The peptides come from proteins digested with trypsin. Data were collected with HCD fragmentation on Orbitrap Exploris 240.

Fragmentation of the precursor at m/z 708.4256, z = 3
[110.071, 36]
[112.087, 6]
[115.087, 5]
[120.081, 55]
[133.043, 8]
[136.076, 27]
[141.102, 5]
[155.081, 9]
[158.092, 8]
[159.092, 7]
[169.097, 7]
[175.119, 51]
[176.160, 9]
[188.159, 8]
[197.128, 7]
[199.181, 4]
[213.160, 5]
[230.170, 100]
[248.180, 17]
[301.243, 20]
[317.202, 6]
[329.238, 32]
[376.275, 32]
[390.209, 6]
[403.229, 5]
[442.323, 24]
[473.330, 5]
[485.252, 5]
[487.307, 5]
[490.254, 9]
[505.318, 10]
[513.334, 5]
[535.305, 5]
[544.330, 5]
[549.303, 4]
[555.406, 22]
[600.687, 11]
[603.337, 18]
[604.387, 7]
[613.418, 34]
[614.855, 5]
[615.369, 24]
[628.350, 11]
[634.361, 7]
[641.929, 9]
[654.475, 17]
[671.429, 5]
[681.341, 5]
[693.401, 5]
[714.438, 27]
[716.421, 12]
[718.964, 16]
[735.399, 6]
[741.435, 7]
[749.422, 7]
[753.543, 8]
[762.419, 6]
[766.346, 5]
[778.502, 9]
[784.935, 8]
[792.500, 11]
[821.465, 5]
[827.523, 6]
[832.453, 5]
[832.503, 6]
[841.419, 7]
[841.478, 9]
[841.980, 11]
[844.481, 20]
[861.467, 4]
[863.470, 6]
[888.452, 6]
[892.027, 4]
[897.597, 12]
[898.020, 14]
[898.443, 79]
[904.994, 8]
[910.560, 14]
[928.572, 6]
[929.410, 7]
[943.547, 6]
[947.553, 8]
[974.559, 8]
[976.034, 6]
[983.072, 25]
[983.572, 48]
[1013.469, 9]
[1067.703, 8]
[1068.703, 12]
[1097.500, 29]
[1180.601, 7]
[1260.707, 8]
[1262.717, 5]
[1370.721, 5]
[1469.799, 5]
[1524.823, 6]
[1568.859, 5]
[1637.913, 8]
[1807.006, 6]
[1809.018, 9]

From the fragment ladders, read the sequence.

Charge 3+ and m/z 708.4256 put the neutral mass of the precursor at 2122.255 Da.

y ladder, starting at 19.018 for water plus a proton, read from the C-terminus:
y1 175.119: +156.101 = R
y 841.419: +666.300 = a gap, left open
y 898.443: +57.024 = G
y 1013.469: +115.026 = D
y 1370.721: +357.252 = K(+229.16)
y 1469.799: +99.078 = V
y 1568.859: +99.060 = V
The last y ion falls 554.40 short of MH+, which corresponds to a gap, left open

The b series is read from the N-terminus and starts from a proton (1.007):
b1 329.238: +328.231 = V with the terminal +229.16
b2 442.323: +113.085 = L/I
b3 555.406: +113.083 = L/I
b4 654.475: +99.069 = V
b5 753.543: +99.068 = V

Putting the steps together: [+229.1629]-VLLVVK[+229.1629]DG(666.300 Da)R. This is not a full sequence. L = Leu or Ile.

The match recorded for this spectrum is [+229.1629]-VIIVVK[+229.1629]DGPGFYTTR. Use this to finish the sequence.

666.300 = PGFYTT (calculated 666.301)
Peptide mass: 2122.256 Da (calculated).

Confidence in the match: high, 99%
Annotation:
175.119 → y(1)
841.419 → y(7)
898.443 → y(8)
1013.469 → y(9)
1370.721 → y(10)
1469.799 → y(11)
735.399 → y(11)^2
1568.859 → y(12)
784.935 → y(12)^2
841.478 → y(13)^2
898.020 → y(14)^2
329.238 → b(1)
442.323 → b(2)
555.406 → b(3)
654.475 → b(4)
753.543 → b(5)
613.418 → b(7)^2
641.929 → b(8)^2
718.964 → b(10)^2
792.500 → b(11)^2
158.092 → y(1)-NH3
301.243 → a(1)
671.429 → int VVK[+229.1629]D
112.087 → immonium R-NH3
120.081 → immonium F
136.076 → immonium Y
230.170 → cleaved tag
841.980 → y(13)^2 iso1